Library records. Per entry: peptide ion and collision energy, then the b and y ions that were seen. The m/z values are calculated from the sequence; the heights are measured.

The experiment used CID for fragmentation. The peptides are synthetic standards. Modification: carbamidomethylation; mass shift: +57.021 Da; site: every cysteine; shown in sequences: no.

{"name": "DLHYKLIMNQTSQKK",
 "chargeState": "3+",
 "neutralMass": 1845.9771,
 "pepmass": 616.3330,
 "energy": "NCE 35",
 "peak_list": [[229.118,351,"b2"],[245.653,176,"y4²⁺"],[275.208,351,"y2"],[360.206,351,"y6²⁺"],[366.177,1754,"b3"],[385.713,351,"b6²⁺"],[403.266,176,"y3"],[417.227,702,"y7²⁺"],[442.255,877,"b7²⁺"],[482.748,1229,"y8²⁺"],[490.298,1754,"y4"],[507.776,526,"b8²⁺"],[529.241,1404,"b4"],[539.290,702,"y9²⁺"],[564.797,702,"b9²⁺"],[591.346,2808,"y5"],[595.832,2281,"y10²⁺"],[628.826,351,"b10²⁺"],[657.336,702,"b5"],[659.879,1404,"y11²⁺"],[679.350,702,"b11²⁺"],[719.405,1229,"y6"],[722.866,351,"b12²⁺"],[741.411,10000,"y12²⁺"],[770.420,877,"b6"],[786.896,702,"b13²⁺"],[809.940,4739,"y13²⁺"],[833.448,2281,"y7"],[850.943,1229,"b14²⁺"],[866.482,176,"y14²⁺"],[883.504,1053,"b7"],[964.488,1053,"y8"],[1014.544,702,"b8"],[1077.572,176,"y9"]]}

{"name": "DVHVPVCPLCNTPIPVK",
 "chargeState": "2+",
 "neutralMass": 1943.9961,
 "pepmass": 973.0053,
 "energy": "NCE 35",
 "peak_list": [[343.234,200,"y3"],[352.162,1899,"b3"],[451.230,2000,"b4"],[452.721,200,"b8²⁺"],[553.371,100,"y5"],[647.351,200,"b6"],[654.419,100,"y6"],[696.824,200,"b12²⁺"],[745.350,100,"b13²⁺"],[747.894,300,"y13²⁺"],[768.461,100,"y7"],[797.428,500,"y14²⁺"],[807.382,300,"b7"],[865.958,300,"y15²⁺"],[899.953,300,"b16²⁺"],[915.492,1100,"y16²⁺"],[928.492,700,"y8"],[1138.629,600,"y10"],[1177.549,100,"b10"],[1291.592,100,"b11"],[1298.660,500,"y11"],[1392.640,200,"b12"],[1397.728,200,"y12"],[1494.781,10000,"y13"],[1593.849,500,"y14"],[1602.777,500,"b14"]]}

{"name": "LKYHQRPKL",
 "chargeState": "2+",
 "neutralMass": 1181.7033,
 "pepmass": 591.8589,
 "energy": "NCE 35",
 "peak_list": [[242.186,1134,"b2"],[257.179,412,"y4²⁺"],[260.197,412,"y2"],[321.208,206,"y5²⁺"],[357.250,1959,"y3"],[389.738,928,"y6²⁺"],[405.250,2991,"b3"],[471.269,6909,"y7²⁺"],[513.351,4021,"y4"],[526.312,5669,"b8²⁺"],[535.317,10000,"y8²⁺"],[542.309,5156,"b4"],[641.409,3918,"y5"],[670.367,1340,"b5"],[778.468,5566,"y6"],[826.468,3918,"b6"],[941.532,7319,"y7"],[1051.616,206,"b8"]]}

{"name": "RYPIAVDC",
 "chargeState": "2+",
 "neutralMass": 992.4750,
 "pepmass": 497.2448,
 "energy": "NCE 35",
 "peak_list": [[179.048,1801,"y1"],[294.075,8599,"y2"],[320.172,600,"b2"],[350.711,500,"b6²⁺"],[393.144,2000,"y3"],[408.224,700,"b7²⁺"],[417.224,800,"b3"],[464.181,1899,"y4"],[530.309,1899,"b4"],[601.346,2300,"b5"],[674.318,900,"y6"],[700.414,10000,"b6"],[815.441,3101,"b7"]]}

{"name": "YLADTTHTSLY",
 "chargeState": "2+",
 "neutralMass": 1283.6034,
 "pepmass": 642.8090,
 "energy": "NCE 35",
 "peak_list": [[182.081,500,"y1"],[277.155,3701,"b2"],[295.165,2200,"y2"],[348.192,900,"b3"],[382.197,100,"y3"],[463.219,1300,"b4"],[483.245,800,"y4"],[495.730,1400,"b9²⁺"],[504.735,700,"y9²⁺"],[552.272,7300,"b10²⁺"],[561.277,300,"y10²⁺"],[564.266,300,"b5"],[620.304,1700,"y5"],[665.314,200,"b6"],[721.352,800,"y6"],[802.373,1100,"b7"],[822.399,1200,"y7"],[903.421,600,"b8"],[937.426,2900,"y8"],[990.453,5898,"b9"],[1008.463,10000,"y9"],[1103.537,7700,"b10"],[1121.547,300,"y10"]]}

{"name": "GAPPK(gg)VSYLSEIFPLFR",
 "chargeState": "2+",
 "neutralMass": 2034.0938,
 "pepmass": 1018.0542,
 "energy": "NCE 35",
 "peak_list": [[532.324,300,"y4"],[664.378,100,"b6"],[679.393,300,"y5"],[954.025,10000,"y15²⁺"],[1008.551,100,"y8"],[1356.716,200,"b12"],[1371.731,300,"y11"],[1470.799,100,"y12"],[1503.784,200,"b13"]]}

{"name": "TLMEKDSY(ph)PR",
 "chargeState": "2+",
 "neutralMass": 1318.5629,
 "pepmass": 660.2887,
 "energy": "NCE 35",
 "peak_list": [[215.139,1100,"b2"],[272.172,2500,"y2"],[346.180,600,"b3"],[359.676,100,"b6²⁺"],[423.181,1700,"y6²⁺"],[475.222,1300,"b4"],[487.703,600,"y7²⁺"],[515.201,1200,"y3"],[553.223,10000,"y8²⁺"],[602.233,7798,"y4"],[603.317,2400,"b5"],[609.765,1801,"y9²⁺"],[717.260,7598,"y5"],[718.344,4299,"b6"],[805.376,400,"b7"],[845.355,4399,"y6"],[974.398,1899,"y7"],[1048.406,1000,"b8"],[1105.438,2700,"y8"],[1145.458,100,"b9"]]}